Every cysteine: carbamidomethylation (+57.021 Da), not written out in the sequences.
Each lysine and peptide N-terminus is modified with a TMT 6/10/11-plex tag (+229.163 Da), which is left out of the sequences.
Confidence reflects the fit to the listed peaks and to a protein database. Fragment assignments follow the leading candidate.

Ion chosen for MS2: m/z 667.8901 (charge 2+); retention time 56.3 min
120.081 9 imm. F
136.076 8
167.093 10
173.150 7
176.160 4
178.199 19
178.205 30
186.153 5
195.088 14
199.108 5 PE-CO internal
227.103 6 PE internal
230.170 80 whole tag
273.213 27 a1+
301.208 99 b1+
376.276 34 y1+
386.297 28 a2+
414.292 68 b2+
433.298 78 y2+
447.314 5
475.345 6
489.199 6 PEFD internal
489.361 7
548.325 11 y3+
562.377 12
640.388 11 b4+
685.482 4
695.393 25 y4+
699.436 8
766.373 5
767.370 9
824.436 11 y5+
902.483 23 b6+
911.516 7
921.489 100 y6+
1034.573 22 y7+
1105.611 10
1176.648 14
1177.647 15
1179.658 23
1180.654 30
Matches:
1) ALPEFDGK 99%
Modified residues: only the fixed ones
Molecular formula: C56[13C]8H101N11[15N]2O17
Calculated mass: 1333.7647 Da
Precursor mass error: +0.7 ppm
Intensity explained: 72%
Protein's organism: Mus musculus
Specificity: one end was not made by the enzyme

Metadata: The sample was obtained from Mus musculus. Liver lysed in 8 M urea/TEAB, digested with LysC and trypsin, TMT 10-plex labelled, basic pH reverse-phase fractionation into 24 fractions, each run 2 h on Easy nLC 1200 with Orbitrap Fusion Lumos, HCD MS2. Conditions of this sample: run type: fraction series; material: liver; genotype: Hlcs floxed; time: 24 h fasted; tmt mix: eGFP-injected control and iCre-injected Hlcs liver knockout; fraction: 4. The proteins had been digested by trypsin. Spectra from Orbitrap Fusion Lumos, fragmentation method HCD.